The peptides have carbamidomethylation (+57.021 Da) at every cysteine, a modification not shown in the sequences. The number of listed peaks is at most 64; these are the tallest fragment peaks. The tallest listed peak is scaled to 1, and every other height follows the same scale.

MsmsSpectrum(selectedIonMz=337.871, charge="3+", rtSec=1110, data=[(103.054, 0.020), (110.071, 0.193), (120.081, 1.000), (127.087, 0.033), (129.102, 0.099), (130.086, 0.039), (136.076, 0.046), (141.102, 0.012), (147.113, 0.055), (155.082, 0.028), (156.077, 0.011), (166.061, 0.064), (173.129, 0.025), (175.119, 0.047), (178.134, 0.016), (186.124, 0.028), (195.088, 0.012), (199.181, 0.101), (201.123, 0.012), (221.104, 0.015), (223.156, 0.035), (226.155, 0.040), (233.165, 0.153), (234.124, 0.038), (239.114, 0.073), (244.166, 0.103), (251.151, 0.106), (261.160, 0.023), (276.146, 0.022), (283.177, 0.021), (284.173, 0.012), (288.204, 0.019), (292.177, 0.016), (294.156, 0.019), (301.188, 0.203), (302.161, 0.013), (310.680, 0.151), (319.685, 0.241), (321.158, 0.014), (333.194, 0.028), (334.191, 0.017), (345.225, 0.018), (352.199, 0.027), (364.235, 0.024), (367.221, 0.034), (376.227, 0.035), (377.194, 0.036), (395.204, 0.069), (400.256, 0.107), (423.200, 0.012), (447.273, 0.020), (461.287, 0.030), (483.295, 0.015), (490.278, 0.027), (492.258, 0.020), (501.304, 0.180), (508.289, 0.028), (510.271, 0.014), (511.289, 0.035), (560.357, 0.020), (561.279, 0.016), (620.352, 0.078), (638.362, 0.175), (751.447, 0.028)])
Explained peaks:
- y1 +K, 147.113
- y2 +P, 244.166
- y3 +G, 301.188
- y4 +V, 400.256
- y5 +T, 501.304
- y6 +H, 638.362
- y6(2+), 319.685
- y7 +I, 751.447
- y7(2+), 376.227
- b2 +FI, 261.160
- y1-18, 129.102
- y1-17, 130.086
- y2-18, 226.155
- y3-18, 283.177
- y5-18, 483.295
- y6-18, 620.352
- y6-18(2+), 310.680
- y7-18(2+), 367.221
- a2, 233.165
- internal-GP-28, 127.087
- internal-GP, 155.082
- internal-TV-28, 173.129
- internal-TV, 201.123
- internal-HT-18, 221.104
- internal-IH-28, 223.156
- internal-HT, 239.114
- internal-IH, 251.151
- internal-IHT-18, 334.191
- internal-IHT, 352.199
- internal-IIH, 364.235
- internal-HTVG, 395.204
- Imm-H, 110.071
- Imm-F, 120.081
Leading candidate: FIIHTVGPK
Estimated confidence: near certain
Modified residues: none; Calculated mass: 1010.5913 Da; Cleavages seen: 7 of 8; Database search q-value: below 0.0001; Neutral mass: 1010.591 Da

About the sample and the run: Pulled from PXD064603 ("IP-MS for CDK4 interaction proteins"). The origin of the sample is Homo sapiens. Experimental condition: strain: HEK-293T; material: cells; genotype: Flag empty vector; treatment: anti-Flag immunoprecipitation; time: 48 h after transfection; extract: Flag M2-agarose pull-down, SDS-PAGE. Proteins were subjected to digestion with trypsin. Fragment spectra were generated by HCD and measured on Orbitrap Fusion Lumos.